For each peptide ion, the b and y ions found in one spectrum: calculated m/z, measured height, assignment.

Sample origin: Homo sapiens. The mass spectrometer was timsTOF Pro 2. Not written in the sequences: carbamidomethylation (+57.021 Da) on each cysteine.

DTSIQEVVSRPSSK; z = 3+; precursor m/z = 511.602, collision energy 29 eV
• 304.114 : 357 (b3)
• 331.185 : 352 (y6^2)
• 417.198 : 160 (b4)
• 418.230 : 424 (y4)
• 430.253 : 485 (y8^2)
• 494.775 : 320 (y9^2)
• 545.257 : 280 (b5)
• 558.804 : 509 (y10^2)
• 574.331 : 349 (y5)
• 615.346 : 717 (y11^2)
• 658.862 : 610 (y12^2)
• 661.363 : 954 (y6)
• 760.431 : 999 (y7)
• 859.500 : 253 (y8)
• 988.542 : 740 (y9)
• 1116.601 : 477 (y10)

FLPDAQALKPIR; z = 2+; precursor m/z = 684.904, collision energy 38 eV
• 261.160 : 396 (b2)
• 385.256 : 490 (y3)
• 513.351 : 999 (y4)
• 544.277 : 396 (b5)
• 626.435 : 380 (y5)
• 672.335 : 466 (b6)
• 697.472 : 364 (y6)
• 743.372 : 408 (b7)
• 825.531 : 431 (y7)
• 896.568 : 482 (y8)
• 1011.595 : 423 (y9)
• 1108.647 : 486 (y10)
• 1194.688 : 259 (b11)

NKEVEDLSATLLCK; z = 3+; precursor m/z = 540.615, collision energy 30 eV
• 307.143 : 999 (y2)
• 471.256 : 497 (b4)
• 533.312 : 469 (y4)
• 634.359 : 661 (y5)
• 705.396 : 863 (y6)
• 715.326 : 436 (b6)